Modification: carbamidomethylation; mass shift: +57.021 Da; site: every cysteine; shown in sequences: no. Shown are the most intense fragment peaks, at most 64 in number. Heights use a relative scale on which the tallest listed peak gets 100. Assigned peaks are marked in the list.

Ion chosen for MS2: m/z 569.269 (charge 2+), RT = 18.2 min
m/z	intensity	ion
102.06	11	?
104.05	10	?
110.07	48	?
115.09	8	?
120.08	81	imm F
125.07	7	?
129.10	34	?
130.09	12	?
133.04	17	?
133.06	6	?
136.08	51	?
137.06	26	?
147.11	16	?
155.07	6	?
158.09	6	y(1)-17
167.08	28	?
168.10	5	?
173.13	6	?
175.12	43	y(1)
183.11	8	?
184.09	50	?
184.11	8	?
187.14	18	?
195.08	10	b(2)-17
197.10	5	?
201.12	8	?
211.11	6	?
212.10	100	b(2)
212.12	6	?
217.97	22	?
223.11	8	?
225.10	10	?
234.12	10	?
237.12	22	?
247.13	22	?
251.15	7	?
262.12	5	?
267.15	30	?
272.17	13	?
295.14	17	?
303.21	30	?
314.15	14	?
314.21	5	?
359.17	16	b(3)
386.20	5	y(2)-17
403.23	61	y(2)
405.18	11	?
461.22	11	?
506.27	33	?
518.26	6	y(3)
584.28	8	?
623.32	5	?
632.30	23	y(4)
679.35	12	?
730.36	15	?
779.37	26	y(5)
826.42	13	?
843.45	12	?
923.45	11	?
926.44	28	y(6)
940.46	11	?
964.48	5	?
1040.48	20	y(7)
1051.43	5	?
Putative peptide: PNFFNDK(+100.02)R
Assignment confidence: good, 90%
Chemical formula: C51H72N14O16
Theoretical neutral mass: 1136.5251 Da
Explained intensity: 36%
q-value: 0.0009
Measured neutral mass: 1136.523 Da
Residues whose order the peaks leave open: none

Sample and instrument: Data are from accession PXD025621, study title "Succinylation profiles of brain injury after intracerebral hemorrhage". Sampled organism(s): Mus musculus. The sample: strain: C57BL/6; material: brain tissue; treatment: sham (saline injection); time: 3 days after surgery; extract: succinyllysine-enriched peptides. The sample was digested using trypsin. These are HCD spectra acquired on Q Exactive HF.